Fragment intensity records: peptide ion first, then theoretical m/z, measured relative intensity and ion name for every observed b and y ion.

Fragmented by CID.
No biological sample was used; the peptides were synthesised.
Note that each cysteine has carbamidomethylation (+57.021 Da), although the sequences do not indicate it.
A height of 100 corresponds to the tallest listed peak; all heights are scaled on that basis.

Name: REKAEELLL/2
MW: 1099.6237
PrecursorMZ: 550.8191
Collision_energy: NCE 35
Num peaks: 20
243.145 4 b4^2+
245.186 17 y2
286.151 5 b2
307.666 4 b5^2+
358.270 2 y3
372.188 7 b6^2+
408.247 2 y7^2+
414.246 13 b3
428.730 43 b7^2+
485.272 100 b8^2+
485.283 100 b4
487.313 4 y4
614.326 12 b5
616.355 1 y5
687.392 1 y6
743.368 15 b6
815.487 1 y7
856.452 49 b7
944.530 1 y8
969.536 20 b8

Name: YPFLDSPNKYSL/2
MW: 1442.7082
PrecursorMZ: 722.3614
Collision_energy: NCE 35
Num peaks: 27
219.134 8 y2
261.123 13 b2
361.198 1 y6^2+
382.197 13 y3
408.192 22 b3
462.227 1 y8^2+
510.292 9 y4
518.769 1 y9^2+
521.276 19 b4
531.766 13 b9^2+
592.303 7 y10^2+
613.298 39 b10^2+
624.335 4 y5
636.303 72 b5
640.830 45 y11^2+
656.814 100 b11^2+
723.335 1 b6
808.420 70 y7
820.388 1 b7
923.447 50 y8
934.430 16 b8
1036.531 24 y9
1062.526 69 b9
1183.599 25 y10
1225.589 35 b10
1280.652 4 y11
1312.621 9 b11

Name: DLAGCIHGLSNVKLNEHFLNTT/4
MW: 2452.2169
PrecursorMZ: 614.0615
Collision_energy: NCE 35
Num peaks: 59
221.113 1 y2
229.118 12 b2
300.155 3 b3
335.156 1 y3
357.177 1 b4
366.687 1 y6^2+
384.179 1 b7^2+
431.209 1 y7^2+
439.238 1 y11^3+
448.240 1 y4
488.230 1 y8^2+
493.598 1 b14^3+
506.263 1 y13^3+
512.748 1 b10^2+
517.208 1 b5
543.958 1 y14^3+
544.772 1 y9^2+
562.965 1 y15^3+
574.626 1 b16^3+
595.309 1 y5
608.651 1 y16^3+
608.820 1 y10^2+
619.303 1 b12^2+
630.292 1 b6
646.346 1 y17^3+
669.335 3 b18^3+
683.351 1 b13^2+
699.690 3 y18^3+
707.030 4 b19^3+
718.697 1 y19^3+
739.893 2 b14^2+
742.376 100 y20^3+
745.044 6 b20^3+
758.891 1 y13^2+
767.350 3 b7
796.914 1 b15^2+
815.433 1 y14^2+
824.372 1 b8
843.944 2 y15^2+
861.410 2 y7
861.436 2 b16^2+
912.474 1 y16^2+
929.965 1 b17^2+
937.456 1 b9
969.016 1 y17^2+
975.453 1 y8
1003.499 2 b18^2+
1024.488 1 b10
1060.041 1 b19^2+
1077.542 1 y19^2+
1088.537 1 y9
1117.063 1 b20^2+
1138.531 1 b11
1167.587 1 b21^2+
1169.602 1 y21^2+
1216.632 1 y10
1237.599 1 b12
1315.700 1 y11
1365.694 1 b13

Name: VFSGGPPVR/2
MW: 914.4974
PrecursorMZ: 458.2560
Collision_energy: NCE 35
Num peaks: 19
175.119 1 y1
234.650 8 y4^2+
247.144 38 b2
263.161 1 y5^2+
274.187 1 y2
334.176 8 b3
335.188 5 y7^2+
371.240 1 y3
391.198 2 b4
408.722 4 y8^2+
448.219 8 b5
468.293 19 y4
525.314 9 y5
545.272 1 b6
582.336 15 y6
642.325 1 b7
669.368 100 y7
741.393 2 b8
816.436 3 y8

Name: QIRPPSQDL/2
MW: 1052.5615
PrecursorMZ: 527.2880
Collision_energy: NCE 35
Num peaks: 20
242.150 8 b2
247.129 42 y2
248.156 4 b4^2+
340.198 1 b6^2+
375.187 7 y3
398.251 44 b3
404.227 20 b7^2+
406.717 44 y7^2+
461.741 100 b8^2+
462.219 15 y4
463.259 2 y8^2+
495.304 6 b4
559.272 3 y5
592.357 1 b5
656.325 64 y6
679.389 5 b6
807.447 16 b7
812.426 42 y7
922.474 4 b8
925.510 1 y8

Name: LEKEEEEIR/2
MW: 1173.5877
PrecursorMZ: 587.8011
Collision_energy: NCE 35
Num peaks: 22
175.119 2 y1
243.134 5 b2
250.639 1 b4^2+
288.203 26 y2
315.161 1 b5^2+
338.169 1 y5^2+
371.229 3 b3
402.690 1 y6^2+
417.246 8 y3
444.203 1 b7^2+
466.738 100 y7^2+
500.271 12 b4
500.745 12 b8^2+
546.288 13 y4
629.314 4 b5
675.331 31 y5
758.357 6 b6
804.373 55 y6
887.399 13 b7
932.468 25 y7
1000.483 4 b8
1061.511 1 y8

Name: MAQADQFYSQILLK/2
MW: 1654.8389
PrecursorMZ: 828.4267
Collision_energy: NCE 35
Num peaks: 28
260.197 14 y2
331.143 14 b3
373.281 29 y3
402.181 15 b4
486.365 27 y4
506.297 1 y8^2+
517.208 21 b5
570.327 1 y9^2+
614.424 18 y5
645.266 22 b6
663.359 1 y11^2+
701.456 76 y6
727.388 57 y12^2+
762.906 15 y13^2+
792.334 39 b7
864.519 100 y7
955.398 34 b8
1011.587 85 y8
1042.430 10 b9
1139.646 65 y9
1170.488 19 b10
1254.673 68 y10
1283.573 41 b11
1325.710 56 y11
1396.657 32 b12
1453.769 4 y12
1509.741 39 b13
1524.806 1 y13

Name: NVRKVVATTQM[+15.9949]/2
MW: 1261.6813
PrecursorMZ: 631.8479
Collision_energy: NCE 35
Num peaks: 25
214.119 2 b2
294.112 15 y2
299.195 1 b5^2+
370.220 9 b3
384.248 3 b7^2+
395.159 25 y3
434.772 3 b8^2+
447.242 1 y8^2+
485.296 6 b9^2+
496.207 29 y4
498.315 16 b4
525.292 6 y9^2+
549.325 69 b10^2+
567.244 38 y5
597.383 50 b5
666.313 20 y6
696.452 100 b6
765.381 5 y7
767.489 75 b7
868.536 38 b8
893.476 6 y8
969.584 31 b9
1049.577 6 y9
1097.643 19 b10
1148.646 1 y10

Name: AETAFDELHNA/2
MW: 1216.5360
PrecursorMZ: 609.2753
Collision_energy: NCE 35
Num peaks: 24
201.087 15 b2
204.098 4 y2
292.145 1 y5^2+
302.135 16 b3
341.157 23 y3
373.172 13 b4
423.193 3 y7^2+
454.241 19 y4
507.730 3 b9^2+
509.235 56 y9^2+
520.240 24 b5
564.751 26 b10^2+
573.757 8 y10^2+
583.283 26 y5
635.267 12 b6
698.310 70 y6
764.310 10 b7
845.379 100 y7
877.394 18 b8
916.416 36 y8
1014.453 14 b9
1017.464 61 y9
1128.496 1 b10
1146.506 1 y10

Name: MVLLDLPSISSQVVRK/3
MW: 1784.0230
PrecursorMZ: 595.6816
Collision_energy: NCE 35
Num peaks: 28
231.116 7 b2
251.179 1 y4^2+
303.214 1 y2
315.208 1 y5^2+
344.200 3 b3
402.240 1 y7^2+
402.282 1 y3
457.284 2 b4
501.351 1 y4
502.298 1 y9^2+
550.825 2 y10^2+
572.311 1 b5
607.367 3 y11^2+
629.409 1 y5
664.880 19 y12^2+
685.395 1 b6
721.422 21 y13^2+
777.964 100 y14^2+
782.448 1 b7
803.473 1 y7
819.966 1 b15^2+
827.499 4 y15^2+
869.480 1 b8
916.557 1 y8
982.564 1 b9
1003.589 1 y9
1069.596 1 b10
1100.642 1 y10